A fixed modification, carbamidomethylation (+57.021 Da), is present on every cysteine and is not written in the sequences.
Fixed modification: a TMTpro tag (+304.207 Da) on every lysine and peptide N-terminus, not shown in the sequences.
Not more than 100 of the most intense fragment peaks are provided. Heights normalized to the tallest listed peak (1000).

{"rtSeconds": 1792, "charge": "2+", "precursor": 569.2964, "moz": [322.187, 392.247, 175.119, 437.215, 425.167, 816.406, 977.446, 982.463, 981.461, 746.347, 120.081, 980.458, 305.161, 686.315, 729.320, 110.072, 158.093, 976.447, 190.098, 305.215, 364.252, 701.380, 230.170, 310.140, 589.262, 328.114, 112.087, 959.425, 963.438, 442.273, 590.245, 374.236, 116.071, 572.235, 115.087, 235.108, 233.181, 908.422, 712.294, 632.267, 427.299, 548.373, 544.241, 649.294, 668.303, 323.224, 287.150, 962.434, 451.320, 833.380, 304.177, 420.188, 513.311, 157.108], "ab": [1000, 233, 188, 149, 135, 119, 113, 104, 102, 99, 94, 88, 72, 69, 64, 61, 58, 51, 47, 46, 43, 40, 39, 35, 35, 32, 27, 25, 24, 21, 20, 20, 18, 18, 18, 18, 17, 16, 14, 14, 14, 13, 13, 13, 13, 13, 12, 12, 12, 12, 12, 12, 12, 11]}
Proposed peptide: SPPDDFR
Confidence: 0.99
Not ruled out: none found
Mods: only the fixed ones
Precursor error: -0.4 ppm
Intensity explained: 71%
Backbone bonds with an ion: 5 of 6
Protein: RNA-binding protein 12B (RBM12B, Q8IXT5)
Position in protein: 874-880
Neutral mass: 1136.578 Da
Fragment annotation: 112.087 imm. R-NH3; 120.081 imm. F; 157.108 y1-H2O; 158.093 y1-NH3; 175.119 y1; 304.177 y2-H2O; 305.161 y2-NH3; 305.215 whole tag; 310.140 int(PPD); 322.187 y2; 328.114 int(PDD); 364.252 a1; 392.247 b1; 420.188 y3-NH3; 425.167 int(PPDD); 437.215 y3; 572.235 int(PPDDF); 632.267 y5-NH3; 649.294 y5; 701.380 b4; 729.320 y6-NH3; 746.347 y6; 816.406 b5

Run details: Conditions of this sample: organism: Homo sapiens; influenza A virus; strain: A549; material: cells; fraction: F14. Proteins were subjected to digestion with trypsin. Dissociation method: HCD.